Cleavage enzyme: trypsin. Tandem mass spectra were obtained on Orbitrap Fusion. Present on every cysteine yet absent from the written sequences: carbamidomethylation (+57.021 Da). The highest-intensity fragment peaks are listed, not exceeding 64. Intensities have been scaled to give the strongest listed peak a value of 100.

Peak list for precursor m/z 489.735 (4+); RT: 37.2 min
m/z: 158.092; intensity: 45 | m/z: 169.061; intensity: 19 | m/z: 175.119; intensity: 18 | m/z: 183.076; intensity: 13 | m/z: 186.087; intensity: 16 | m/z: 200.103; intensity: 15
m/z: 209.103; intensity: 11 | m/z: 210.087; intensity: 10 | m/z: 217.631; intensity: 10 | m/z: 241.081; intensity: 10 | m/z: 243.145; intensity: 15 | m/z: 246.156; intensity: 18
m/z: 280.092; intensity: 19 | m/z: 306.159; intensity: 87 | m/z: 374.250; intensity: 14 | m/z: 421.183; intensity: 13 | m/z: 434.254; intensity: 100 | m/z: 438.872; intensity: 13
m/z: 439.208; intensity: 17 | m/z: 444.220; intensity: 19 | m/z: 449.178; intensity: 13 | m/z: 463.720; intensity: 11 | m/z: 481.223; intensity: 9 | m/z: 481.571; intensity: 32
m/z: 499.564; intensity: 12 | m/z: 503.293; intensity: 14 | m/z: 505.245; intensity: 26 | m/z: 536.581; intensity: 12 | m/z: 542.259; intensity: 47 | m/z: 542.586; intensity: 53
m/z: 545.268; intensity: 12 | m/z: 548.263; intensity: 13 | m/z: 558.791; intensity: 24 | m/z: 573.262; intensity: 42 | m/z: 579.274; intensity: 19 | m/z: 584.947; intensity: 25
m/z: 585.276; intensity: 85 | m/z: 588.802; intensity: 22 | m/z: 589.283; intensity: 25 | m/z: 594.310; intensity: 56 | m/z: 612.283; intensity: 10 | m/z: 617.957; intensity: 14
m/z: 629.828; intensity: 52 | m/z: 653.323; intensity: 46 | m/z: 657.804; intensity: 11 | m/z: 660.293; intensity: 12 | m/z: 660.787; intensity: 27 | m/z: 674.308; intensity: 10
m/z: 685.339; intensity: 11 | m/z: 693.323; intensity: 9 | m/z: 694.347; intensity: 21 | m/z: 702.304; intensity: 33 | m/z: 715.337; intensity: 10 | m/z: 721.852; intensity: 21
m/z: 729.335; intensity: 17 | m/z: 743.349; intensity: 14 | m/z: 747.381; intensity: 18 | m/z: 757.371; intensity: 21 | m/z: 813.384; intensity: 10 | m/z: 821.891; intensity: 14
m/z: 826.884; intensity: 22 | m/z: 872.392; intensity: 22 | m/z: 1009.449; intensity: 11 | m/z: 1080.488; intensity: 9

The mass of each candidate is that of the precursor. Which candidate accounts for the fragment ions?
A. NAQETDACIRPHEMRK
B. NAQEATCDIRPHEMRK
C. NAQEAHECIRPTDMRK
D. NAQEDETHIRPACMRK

Answer: C, NAQEAHECIRPTDMRK. Match counts for b and y ions: 7 for A, 9 for B, 12 for C and 7 for D.

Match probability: 99%
Annotated peaks: a2+ 158.092 | b2-NH3+ 169.061 | b2+ 186.087 | y3++ 217.631 | y3+ 434.254 | y11+++ 481.571 | y12+++ 505.245 | y13+++ 548.263 | y9++ 588.802 | y10++ 653.323 | y11++ 721.852 | y6+ 747.381 | y12++ 757.371 | y13-NH3++ 813.384 | y13++ 821.891